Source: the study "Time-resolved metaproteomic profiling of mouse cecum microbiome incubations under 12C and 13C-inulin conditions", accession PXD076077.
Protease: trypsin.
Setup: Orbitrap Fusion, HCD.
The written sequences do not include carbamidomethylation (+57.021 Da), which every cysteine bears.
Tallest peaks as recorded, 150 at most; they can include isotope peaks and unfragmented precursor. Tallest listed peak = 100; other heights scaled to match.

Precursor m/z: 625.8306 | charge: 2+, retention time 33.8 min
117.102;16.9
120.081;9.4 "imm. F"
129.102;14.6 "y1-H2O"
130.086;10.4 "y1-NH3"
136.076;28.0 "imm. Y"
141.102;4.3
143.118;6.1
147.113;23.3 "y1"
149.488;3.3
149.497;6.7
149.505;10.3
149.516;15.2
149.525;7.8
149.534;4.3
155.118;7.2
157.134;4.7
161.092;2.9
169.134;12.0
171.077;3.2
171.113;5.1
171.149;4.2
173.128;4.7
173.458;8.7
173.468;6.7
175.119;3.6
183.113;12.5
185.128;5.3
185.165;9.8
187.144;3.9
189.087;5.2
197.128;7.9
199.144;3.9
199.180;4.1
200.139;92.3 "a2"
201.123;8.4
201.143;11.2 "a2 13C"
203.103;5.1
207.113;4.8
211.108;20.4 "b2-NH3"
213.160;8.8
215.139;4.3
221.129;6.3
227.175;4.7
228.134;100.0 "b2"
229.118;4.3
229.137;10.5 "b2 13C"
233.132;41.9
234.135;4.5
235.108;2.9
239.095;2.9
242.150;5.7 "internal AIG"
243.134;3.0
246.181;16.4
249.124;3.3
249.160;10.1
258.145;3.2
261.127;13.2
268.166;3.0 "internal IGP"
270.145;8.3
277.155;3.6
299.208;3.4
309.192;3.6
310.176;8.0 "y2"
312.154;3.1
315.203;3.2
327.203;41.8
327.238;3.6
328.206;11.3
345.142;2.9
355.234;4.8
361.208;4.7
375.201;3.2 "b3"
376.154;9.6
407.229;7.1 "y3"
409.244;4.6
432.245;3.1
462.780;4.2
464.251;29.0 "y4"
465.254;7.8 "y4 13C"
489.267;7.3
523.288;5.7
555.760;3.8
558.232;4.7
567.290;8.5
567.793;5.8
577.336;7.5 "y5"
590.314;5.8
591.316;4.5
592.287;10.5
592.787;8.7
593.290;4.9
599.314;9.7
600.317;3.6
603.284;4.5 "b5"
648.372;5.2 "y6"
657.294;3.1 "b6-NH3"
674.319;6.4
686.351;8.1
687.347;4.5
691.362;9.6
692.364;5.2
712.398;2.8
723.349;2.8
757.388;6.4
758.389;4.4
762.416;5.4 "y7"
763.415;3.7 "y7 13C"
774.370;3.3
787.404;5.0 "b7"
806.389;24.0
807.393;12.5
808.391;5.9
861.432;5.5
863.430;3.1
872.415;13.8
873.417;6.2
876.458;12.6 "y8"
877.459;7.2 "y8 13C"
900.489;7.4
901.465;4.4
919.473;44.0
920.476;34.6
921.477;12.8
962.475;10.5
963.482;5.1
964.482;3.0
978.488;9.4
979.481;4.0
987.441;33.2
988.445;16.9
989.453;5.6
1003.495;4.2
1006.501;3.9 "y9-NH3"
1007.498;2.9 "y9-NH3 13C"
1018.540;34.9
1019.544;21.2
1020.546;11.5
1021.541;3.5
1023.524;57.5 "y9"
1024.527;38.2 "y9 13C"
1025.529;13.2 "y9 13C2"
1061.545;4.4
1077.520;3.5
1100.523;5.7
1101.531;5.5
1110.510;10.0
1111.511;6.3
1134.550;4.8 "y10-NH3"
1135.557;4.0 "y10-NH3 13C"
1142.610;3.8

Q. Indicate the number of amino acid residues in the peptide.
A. 11 residues in total.

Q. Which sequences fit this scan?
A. VQFNNAIGPYK [high, 99%]
Likely co-fragmented peptide: M[Oxidation]LDDAYNYVK (2+), giving y2 246.181, b2 261.127, b3 376.154, y3 409.244, y4 523.288, y5 686.351, y6 757.388, y7 872.415, y8 987.441, y9 1100.523